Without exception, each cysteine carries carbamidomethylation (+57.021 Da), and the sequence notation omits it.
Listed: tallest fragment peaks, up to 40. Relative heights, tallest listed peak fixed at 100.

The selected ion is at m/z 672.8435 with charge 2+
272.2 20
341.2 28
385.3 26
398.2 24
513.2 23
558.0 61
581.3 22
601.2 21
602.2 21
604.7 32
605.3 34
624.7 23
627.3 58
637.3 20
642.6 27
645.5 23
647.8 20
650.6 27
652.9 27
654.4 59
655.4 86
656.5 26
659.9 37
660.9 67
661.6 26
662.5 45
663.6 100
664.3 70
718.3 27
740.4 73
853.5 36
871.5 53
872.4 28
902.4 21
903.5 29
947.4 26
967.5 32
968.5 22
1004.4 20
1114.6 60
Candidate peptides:
#1 TEFNLLNDGPPK: 0.99
PTMs: none
Formula: C60H93N15O20
Calculated mass: 1343.6721 Da
Precursor mass error: +0.2 ppm
Explained intensity: 42%
Cleavages seen: 8 of 11
Protein match: TPM domain-containing protein (KP509_05G027600, A0A8T2USN3)
Protein positions: 100-111
Neutral mass: 1343.672 Da
Residues whose order the peaks leave open: T1-E2, P10-K12
Assigned peaks:
272.2 20 none
341.2 28 y3+
385.3 26 none
398.2 24 y4+
513.2 23 y5+
558.0 61 y10++
581.3 22 none
601.2 21 none
602.2 21 none
604.7 32 none
605.3 34 b5+
624.7 23 none
627.3 58 y6+
637.3 20 none
642.6 27 none
645.5 23 none
647.8 20 none
650.6 27 none
652.9 27 none
654.4 59 none
655.4 86 none
656.5 26 none
659.9 37 none
660.9 67 none
661.6 26 none
662.5 45 none
663.6 100 precursor-H2O++
664.3 70 none
718.3 27 b6+
740.4 73 y7+
853.5 36 y8+
871.5 53 none
872.4 28 none
902.4 21 none
903.5 29 none
947.4 26 b8+
967.5 32 y9+
968.5 22 y9+ iso1
1004.4 20 b9+
1114.6 60 y10+

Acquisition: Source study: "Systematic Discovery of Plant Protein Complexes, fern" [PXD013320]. Origin (species): Ceratopteris richardii. enzyme=trypsin. These spectra were measured on Orbitrap Fusion. Fragment tolerance: 0.5 m/z.